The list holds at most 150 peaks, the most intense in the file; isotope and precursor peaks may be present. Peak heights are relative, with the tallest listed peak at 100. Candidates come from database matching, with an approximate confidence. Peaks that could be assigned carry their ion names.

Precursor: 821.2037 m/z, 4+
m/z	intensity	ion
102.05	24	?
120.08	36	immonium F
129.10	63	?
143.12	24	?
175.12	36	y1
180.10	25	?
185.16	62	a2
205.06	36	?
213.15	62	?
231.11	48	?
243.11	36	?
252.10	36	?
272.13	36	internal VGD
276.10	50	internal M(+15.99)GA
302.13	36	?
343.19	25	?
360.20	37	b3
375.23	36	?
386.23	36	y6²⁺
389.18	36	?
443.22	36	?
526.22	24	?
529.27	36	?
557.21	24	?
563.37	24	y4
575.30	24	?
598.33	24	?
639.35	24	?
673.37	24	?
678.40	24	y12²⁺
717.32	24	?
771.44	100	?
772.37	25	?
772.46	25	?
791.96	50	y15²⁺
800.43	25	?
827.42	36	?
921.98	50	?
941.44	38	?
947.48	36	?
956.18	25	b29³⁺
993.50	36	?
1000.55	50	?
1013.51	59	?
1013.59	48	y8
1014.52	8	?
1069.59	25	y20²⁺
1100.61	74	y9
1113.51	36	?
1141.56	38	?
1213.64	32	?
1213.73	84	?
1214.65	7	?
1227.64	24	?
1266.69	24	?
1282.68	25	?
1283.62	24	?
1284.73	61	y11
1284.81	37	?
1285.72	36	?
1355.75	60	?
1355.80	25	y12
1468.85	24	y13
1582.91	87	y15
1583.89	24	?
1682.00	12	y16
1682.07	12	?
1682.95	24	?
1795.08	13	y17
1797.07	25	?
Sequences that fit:
- VIM(+15.99)GAVGDAVSKIDDLVGGLAALSELHAFKLR	strong
Formula: C146H245N39O44S | Error: +0.1 ppm | Share of listed intensity explained: 31% | Bond coverage: 14 of 31 | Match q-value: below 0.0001 | Observed mass: 3280.786 Da | Residues the ladder does not order: V1-M3, G4-K12, I13-D15, A22-L23, E25-L26, H27-A28, K30-L31

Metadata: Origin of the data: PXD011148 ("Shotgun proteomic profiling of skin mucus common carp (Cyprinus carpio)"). Derived from Cyprinus carpio. Sample conditions: material: skin mucus; treatment: Ichthyophthirius multifiliis exposure by cohabitation; time: 1 day post-exposure; group: exposed 1 day. Digestion of the proteins employed trypsin. Measurements were performed with TripleTOF 5600 as the instrument.